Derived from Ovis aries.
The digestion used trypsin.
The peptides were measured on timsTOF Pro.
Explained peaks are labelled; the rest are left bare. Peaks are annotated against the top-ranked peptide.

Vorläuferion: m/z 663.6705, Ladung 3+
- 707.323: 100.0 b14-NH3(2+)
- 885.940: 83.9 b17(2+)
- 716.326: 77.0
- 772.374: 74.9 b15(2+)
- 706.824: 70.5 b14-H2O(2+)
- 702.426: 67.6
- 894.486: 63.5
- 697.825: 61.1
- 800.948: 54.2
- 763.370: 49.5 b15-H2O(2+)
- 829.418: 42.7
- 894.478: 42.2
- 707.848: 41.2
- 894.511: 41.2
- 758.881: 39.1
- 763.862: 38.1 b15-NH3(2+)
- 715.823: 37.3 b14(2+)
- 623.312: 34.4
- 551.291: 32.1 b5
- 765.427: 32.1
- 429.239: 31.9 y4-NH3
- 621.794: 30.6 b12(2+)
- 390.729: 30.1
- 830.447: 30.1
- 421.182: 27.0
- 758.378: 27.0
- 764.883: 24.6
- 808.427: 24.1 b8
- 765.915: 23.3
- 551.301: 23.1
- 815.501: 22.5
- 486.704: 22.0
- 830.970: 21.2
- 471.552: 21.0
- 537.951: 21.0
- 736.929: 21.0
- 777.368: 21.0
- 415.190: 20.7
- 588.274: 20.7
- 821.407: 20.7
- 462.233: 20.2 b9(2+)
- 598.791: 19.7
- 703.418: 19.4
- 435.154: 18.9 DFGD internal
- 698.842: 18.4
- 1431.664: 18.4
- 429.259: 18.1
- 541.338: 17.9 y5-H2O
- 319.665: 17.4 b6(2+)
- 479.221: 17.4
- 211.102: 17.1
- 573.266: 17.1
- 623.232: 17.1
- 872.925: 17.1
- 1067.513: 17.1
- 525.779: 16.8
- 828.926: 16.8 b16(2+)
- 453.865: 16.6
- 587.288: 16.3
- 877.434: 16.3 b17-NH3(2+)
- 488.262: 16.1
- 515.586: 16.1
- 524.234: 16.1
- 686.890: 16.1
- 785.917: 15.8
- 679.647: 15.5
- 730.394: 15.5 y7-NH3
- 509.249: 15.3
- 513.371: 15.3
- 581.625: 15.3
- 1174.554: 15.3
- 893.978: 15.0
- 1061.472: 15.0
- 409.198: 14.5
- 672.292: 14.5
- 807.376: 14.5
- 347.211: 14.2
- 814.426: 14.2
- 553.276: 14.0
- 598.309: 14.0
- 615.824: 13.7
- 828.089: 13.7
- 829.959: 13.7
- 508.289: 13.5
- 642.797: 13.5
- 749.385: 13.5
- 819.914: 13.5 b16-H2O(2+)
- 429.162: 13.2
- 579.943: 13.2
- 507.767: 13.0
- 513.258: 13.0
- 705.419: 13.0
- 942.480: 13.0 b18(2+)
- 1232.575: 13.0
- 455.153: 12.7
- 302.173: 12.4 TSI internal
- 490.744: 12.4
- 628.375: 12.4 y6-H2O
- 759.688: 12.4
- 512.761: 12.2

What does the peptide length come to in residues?
Residues: 19.

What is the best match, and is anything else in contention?
DGKLHSGIDFGDTSIINLS, almost certain

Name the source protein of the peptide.
Asparaginase and isoaspartyl peptidase 1 (ASRGL1, A0AC11C2I1), residues 291 to 309 (not unique: other genes encoding it, 2).